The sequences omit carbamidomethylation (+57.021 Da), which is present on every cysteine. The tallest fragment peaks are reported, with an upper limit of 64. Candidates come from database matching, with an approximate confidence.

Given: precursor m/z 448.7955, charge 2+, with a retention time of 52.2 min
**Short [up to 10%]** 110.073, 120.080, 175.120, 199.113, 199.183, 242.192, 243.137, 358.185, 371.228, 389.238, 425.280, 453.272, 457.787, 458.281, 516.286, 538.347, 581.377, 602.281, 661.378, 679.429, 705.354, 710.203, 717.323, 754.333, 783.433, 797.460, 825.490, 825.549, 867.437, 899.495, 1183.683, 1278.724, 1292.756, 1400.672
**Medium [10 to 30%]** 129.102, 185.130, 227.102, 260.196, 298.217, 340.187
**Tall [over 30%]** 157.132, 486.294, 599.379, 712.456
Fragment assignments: 260.20 is y2 | 389.24 is y3 | 486.29 is y4 | 599.38 is y5 | 712.46 is y6 | 825.55 is y7 | 185.13 is b2 | 298.22 is b3 | 129.10 is y1-H2O | 371.23 is y3-H2O | 581.38 is y5-H2O | 157.13 is a2 | 227.10 is int PE | 243.14 is int EI | 340.19 is int LPE | 453.27 is int LLPE
First choice: ALLLPEIK
Estimated probability: 0.99
Modified residues: none; Error: +2.4 ppm; Share of listed intensity explained: 79%; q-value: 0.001; Observed mass: 895.576 Da

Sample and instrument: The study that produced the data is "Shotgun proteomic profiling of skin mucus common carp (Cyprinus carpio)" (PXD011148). Origin (species): Cyprinus carpio. Conditions of this sample: material: skin mucus; treatment: non-exposed control; group: non-exposed control. Enzyme: trypsin. For these measurements the instrument was TripleTOF 5600.